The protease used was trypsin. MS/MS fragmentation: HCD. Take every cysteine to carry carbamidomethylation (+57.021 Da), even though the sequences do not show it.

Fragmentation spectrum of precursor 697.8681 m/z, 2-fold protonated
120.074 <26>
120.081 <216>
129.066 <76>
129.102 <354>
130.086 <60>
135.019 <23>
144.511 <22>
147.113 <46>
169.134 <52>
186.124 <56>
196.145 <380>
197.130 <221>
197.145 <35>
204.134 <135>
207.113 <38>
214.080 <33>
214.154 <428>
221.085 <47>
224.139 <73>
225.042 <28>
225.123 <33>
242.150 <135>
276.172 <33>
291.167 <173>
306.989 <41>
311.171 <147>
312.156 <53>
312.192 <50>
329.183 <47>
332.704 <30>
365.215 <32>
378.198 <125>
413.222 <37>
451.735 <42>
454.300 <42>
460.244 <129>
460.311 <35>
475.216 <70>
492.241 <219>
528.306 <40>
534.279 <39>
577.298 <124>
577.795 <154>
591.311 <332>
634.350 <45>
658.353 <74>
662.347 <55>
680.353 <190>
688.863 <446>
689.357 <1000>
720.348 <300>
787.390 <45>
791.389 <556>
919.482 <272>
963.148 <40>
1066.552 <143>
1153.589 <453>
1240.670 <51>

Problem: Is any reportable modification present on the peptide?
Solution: None to report.

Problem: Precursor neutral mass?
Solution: First m/z − 1.00728, then × 2: 1393.722 Da.

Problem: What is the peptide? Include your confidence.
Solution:
* QISFKAEVNSSGK, very high, 99%

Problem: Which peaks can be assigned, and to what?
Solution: imm F = 120.081 | y1-H2O = 129.102 | y1-NH3 = 130.086 | y1 = 147.113 | y2-H2O = 186.124 | y2 = 204.134 | a2 = 214.154 | b2-H2O = 224.139 | b2-NH3 = 225.123 | b2 = 242.150 | int. FK = 276.172 | y3 = 291.167 | b3-H2O = 311.171 | b3-NH3 = 312.156 | b3 = 329.183 | y4 = 378.198 | y9-NH3²⁺ = 451.735 | y9²⁺ = 460.244 | y5-NH3 = 475.216 | y5 = 492.241 | y11²⁺ = 577.298 | y11²⁺+i = 577.795 | y6 = 591.311 | b6-NH3 = 658.353 | parent-H2O²⁺ = 688.863 | parent-NH3²⁺ = 689.357 | y7 = 720.348 | b7-NH3 = 787.390 | y8 = 791.389 | y9 = 919.482 | y10 = 1066.552 | y11 = 1153.589

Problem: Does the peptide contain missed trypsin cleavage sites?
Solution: 1 missed, following K5.

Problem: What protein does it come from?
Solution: Ubiquitin-conjugating enzyme E2 J1 (UBE2J1, Q9Y385), residues 182 to 194.